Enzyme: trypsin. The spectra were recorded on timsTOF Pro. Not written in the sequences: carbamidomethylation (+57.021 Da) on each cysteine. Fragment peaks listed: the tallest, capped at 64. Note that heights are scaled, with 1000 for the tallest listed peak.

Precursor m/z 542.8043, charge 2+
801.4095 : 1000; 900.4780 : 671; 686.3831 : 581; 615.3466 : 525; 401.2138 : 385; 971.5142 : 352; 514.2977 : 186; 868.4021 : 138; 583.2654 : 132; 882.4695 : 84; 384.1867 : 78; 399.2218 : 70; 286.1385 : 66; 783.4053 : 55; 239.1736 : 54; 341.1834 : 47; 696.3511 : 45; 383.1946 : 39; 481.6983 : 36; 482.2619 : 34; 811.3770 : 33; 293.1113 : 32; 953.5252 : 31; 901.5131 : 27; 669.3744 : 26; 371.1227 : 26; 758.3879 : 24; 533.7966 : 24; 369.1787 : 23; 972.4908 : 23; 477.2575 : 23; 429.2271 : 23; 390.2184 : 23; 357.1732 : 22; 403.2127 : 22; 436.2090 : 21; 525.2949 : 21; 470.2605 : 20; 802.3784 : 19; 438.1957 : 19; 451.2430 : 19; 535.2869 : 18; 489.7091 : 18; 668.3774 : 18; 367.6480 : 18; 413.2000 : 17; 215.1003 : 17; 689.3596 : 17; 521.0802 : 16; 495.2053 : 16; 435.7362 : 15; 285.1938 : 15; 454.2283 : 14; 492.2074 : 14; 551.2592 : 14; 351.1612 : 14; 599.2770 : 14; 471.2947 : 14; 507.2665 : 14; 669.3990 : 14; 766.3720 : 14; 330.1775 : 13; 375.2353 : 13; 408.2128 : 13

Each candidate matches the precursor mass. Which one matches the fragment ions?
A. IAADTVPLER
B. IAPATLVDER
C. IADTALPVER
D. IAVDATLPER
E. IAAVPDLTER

D; IAVDATLPER.

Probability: 99%
Assigned peaks: 215.10 is int(VD), 286.14 is int(AVD), 384.19 is y3-NH3, 399.22 is b4, 401.21 is y3, 470.26 is b5, 477.26 is y9-H2O(2+), 514.30 is y4, 533.80 is p-H2O(2+), 615.35 is y5, 668.38 is y6-H2O, 686.38 is y6, 783.41 is y7-H2O, 801.41 is y7, 882.47 is y8-H2O, 900.48 is y8, 971.51 is y9